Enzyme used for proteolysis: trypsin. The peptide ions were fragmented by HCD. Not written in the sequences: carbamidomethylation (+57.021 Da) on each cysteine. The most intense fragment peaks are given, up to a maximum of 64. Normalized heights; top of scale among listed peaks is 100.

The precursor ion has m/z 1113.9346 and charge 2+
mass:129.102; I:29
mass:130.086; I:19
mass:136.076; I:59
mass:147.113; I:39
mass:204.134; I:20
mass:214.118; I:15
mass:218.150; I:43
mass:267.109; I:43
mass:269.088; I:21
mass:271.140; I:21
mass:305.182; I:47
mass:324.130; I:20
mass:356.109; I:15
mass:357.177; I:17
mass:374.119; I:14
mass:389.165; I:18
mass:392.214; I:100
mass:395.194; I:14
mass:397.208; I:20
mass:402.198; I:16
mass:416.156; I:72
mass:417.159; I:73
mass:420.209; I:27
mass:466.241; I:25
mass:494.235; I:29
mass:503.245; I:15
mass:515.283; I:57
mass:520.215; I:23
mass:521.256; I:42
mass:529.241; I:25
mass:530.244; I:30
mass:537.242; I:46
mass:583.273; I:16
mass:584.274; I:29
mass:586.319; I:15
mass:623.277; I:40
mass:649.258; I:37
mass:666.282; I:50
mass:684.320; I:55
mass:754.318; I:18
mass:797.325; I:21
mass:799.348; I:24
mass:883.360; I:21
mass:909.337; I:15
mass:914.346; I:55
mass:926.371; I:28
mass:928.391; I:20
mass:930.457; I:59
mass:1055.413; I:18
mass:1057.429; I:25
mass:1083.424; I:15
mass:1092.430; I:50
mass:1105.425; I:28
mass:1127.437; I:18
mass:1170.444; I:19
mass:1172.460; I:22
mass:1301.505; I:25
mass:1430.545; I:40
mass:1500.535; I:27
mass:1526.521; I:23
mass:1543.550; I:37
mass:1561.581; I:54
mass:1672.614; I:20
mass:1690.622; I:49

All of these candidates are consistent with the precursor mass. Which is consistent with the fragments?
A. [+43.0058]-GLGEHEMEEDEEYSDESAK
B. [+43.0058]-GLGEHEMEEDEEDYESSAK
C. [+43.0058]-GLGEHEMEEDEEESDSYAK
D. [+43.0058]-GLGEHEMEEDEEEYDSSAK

B

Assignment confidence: high
Annotation: 147.113 -> y1 +K, 218.150 -> y2 +A, 305.182 -> y3 +S, 392.214 -> y4 +S, 521.256 -> y5 +E, 684.320 -> y6 +Y, 799.348 -> y7 +D, 928.391 -> y8 +E, 1057.429 -> y9 +E, 1172.460 -> y10 +D, 1301.505 -> y11 +E, 1430.545 -> y12 +E, 1561.581 -> y13 +M, 1690.622 -> y14 +E, 914.346 -> y15 2+ +H, 214.118 -> b2 +[+43.0058]-GL, 271.140 -> b3 +G, 537.242 -> b5 +EH, 666.282 -> b6 +E, 797.325 -> b7 +M, 926.371 -> b8 +E, 1055.413 -> b9 +E, 1170.444 -> b10 +D, 1543.550 -> b13 +EED, 129.102 -> y1-H2O, 130.086 -> y1-NH3, 503.245 -> y5-H2O, 520.215 -> y9-H2O 2+, 1672.614 -> y14-H2O, 1105.425 -> parent-NH3 2+, 267.109 -> internal EH, 324.130 -> internal GEH, 356.109 -> internal EED-H2O, 374.119 -> internal EED, 136.076 -> imm(Y)